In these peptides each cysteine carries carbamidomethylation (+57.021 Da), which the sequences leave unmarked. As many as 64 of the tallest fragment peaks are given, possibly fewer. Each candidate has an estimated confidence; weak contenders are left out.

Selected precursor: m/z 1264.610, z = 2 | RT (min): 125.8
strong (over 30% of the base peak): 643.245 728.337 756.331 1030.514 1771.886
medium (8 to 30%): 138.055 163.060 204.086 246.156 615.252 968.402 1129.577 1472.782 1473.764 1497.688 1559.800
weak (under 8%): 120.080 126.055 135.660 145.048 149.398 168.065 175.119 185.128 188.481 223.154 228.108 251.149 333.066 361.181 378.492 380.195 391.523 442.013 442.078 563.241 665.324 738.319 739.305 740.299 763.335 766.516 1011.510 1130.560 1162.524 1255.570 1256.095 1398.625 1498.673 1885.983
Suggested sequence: FNDEHIPDSPFVVPVASLSDDAR isolated at M+1, probability 90%
Mods: none | Elemental formula: C112H167N29O38 | Monoisotopic mass: 2526.2027 Da | Matched intensity: 82% | Bond coverage: 11 of 22 | Protein's organism: Homo sapiens | Precursor neutral mass: 2527.205 Da (M+1 peak) | Residues whose order the peaks leave open: F1-E4, P7-D8, P10-V12, P14-L18, S19-D20
Matched peaks: 175.119: y1, 246.156: y2, 361.181: y3, 563.241: y5, 1030.514: y10, 1129.577: y11, 1472.782: y14, 1559.800: y15, 1771.886: y17, 1011.510: y19 2+, 643.245: b5, 756.331: b6, 968.402: b8, 1398.625: b12, 1497.688: b13, 738.319: b6-H2O, 739.305: b6-NH3, 615.252: a5, 728.337: a6, 223.154: internal HI-CO, 251.149: internal HI, 380.195: internal EHI, 120.080: imm F

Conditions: Organism of origin: Homo sapiens. Experimental condition: strain: RPE-1; material: cells. The sample was digested using trypsin. Method used for fragmentation: HCD.